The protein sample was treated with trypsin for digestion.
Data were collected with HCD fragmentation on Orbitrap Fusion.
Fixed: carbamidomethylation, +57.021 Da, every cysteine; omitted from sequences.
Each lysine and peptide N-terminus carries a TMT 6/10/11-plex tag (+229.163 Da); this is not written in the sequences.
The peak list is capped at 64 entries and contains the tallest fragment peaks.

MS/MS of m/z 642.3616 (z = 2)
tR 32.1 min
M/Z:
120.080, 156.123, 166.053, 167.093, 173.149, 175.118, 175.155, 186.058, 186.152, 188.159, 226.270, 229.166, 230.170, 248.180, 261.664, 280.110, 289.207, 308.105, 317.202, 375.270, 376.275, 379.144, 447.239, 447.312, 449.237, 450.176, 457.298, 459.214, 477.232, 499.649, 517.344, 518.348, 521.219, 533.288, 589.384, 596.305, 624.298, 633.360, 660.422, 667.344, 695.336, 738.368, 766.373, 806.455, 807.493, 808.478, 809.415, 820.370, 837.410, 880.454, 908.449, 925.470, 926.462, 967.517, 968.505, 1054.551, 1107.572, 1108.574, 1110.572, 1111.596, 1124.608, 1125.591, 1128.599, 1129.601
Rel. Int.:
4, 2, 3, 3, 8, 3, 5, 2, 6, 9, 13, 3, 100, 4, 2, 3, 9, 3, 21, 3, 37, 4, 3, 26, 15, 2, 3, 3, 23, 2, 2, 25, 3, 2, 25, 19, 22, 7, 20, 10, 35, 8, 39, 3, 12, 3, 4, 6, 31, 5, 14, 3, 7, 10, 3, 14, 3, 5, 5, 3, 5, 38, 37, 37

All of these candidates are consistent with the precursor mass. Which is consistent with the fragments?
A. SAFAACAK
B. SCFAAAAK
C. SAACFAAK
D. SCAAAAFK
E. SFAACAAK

B (SCFAAAAK).

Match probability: 99%
Annotation:
230.170  tag ion
766.373  b5
376.275  y1
695.336  b4
837.410  b6
447.312  y2
518.348  y3
589.384  y4
477.232  b2
624.298  b3
317.202  b1
660.422  y5
596.305  a3
449.237  a2
908.449  b7
807.493  y6
967.517  y7
667.344  a4
289.207  a1
633.360  precursor-H2O++
880.454  a7
379.144  CFA internal
809.415  a6
120.080  immonium F
280.110  CF-CO internal
308.105  CF internal
450.176  CFAA internal